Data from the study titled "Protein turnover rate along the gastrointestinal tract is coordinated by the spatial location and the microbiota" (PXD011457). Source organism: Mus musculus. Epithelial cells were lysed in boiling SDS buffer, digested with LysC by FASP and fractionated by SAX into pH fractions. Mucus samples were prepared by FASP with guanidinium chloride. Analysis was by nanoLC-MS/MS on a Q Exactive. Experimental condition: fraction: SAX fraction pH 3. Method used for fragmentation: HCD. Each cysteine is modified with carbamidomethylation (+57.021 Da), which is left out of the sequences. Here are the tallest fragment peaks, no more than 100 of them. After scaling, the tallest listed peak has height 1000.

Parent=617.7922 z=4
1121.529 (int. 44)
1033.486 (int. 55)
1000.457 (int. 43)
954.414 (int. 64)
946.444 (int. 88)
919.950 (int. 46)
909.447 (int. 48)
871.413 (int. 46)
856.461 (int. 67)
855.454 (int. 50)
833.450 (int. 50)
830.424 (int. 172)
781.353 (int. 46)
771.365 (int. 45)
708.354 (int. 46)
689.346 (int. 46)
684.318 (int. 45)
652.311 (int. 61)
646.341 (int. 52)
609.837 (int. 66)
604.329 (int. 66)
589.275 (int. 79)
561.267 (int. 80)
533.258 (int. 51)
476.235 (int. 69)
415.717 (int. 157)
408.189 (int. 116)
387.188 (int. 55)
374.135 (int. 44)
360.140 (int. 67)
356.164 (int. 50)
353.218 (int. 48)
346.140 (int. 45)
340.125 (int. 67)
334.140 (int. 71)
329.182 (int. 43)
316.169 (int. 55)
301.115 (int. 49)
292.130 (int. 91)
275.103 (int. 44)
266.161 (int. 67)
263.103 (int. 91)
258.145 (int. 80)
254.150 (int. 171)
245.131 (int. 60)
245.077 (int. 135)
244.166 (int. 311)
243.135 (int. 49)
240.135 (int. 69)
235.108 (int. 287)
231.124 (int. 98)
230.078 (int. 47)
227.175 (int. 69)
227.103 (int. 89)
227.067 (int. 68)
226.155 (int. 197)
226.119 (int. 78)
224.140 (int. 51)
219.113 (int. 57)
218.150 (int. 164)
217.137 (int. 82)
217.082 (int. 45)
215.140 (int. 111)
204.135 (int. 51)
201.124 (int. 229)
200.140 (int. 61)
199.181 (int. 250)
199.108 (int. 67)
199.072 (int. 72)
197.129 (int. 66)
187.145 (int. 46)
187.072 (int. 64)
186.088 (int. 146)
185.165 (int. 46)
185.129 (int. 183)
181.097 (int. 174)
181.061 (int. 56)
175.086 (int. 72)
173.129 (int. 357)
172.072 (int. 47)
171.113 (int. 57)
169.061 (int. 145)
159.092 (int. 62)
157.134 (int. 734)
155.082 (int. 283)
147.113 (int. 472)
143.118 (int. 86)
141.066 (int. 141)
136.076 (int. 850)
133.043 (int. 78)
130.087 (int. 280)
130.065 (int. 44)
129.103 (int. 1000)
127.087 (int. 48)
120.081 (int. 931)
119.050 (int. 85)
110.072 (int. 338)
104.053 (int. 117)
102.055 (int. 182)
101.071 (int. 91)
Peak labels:
y1 147.113
y2 218.150
y4 476.235
y5 604.329
y6^3 245.131
y7 830.424
y7^2 415.717
y15^2 919.950
b2 186.088
y1-H2O 129.103
y1-NH3 130.087
y2-H2O 200.140
y2-NH3 201.124
y3-H2O 329.182
b2-NH3 169.061
b4-NH3 340.125
internal-EKE 387.188
internal-PEKEEA 684.318
imm(E) 102.055
imm(F) 120.081
imm(C(cam)) 133.043
Assignment: ANNGICFLRFDDTNPEKEEAK [0.90]
Modifications: only the fixed ones | Molecular formula: C105H162N30O37S | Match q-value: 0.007 | Precursor neutral mass: 2467.140 Da